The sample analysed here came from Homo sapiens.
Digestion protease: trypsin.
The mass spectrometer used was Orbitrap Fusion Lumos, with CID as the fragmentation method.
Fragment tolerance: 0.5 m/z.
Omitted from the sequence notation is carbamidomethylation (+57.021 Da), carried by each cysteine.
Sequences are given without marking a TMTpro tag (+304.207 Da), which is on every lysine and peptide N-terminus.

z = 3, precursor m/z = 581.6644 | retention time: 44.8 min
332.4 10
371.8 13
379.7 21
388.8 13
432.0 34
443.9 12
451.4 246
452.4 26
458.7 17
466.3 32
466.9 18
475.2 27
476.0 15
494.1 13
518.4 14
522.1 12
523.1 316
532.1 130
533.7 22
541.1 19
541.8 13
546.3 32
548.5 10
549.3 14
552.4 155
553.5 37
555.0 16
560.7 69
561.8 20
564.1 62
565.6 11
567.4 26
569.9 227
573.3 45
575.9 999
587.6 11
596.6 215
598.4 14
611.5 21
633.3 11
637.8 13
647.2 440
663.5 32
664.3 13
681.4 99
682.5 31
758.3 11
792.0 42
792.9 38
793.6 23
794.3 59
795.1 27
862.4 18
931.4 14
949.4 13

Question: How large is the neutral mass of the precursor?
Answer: The neutral mass is 1741.971 Da, from (m/z − 1.00728) × 3.

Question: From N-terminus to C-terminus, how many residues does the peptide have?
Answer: A total of 10 residues.

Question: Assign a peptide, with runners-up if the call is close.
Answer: NVSQESLETK (prob. 0.99)

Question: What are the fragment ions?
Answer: y1 (451.4) | y1 13C (452.4) | b6-H2O++ (466.3) | b6++ (475.2) | b7-H2O++ (523.1) | b7++ (532.1) | y2 (552.4) | y2 13C (553.5) | y7++ (569.9) | precursor-H2O+++ (575.9) | b8++ (596.6) | b9++ (647.2) | y3 (681.4) | y3 13C (682.5)

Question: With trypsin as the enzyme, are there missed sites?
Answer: The peptide contains none.

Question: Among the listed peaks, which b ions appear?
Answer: b6, b7, b8 and b9.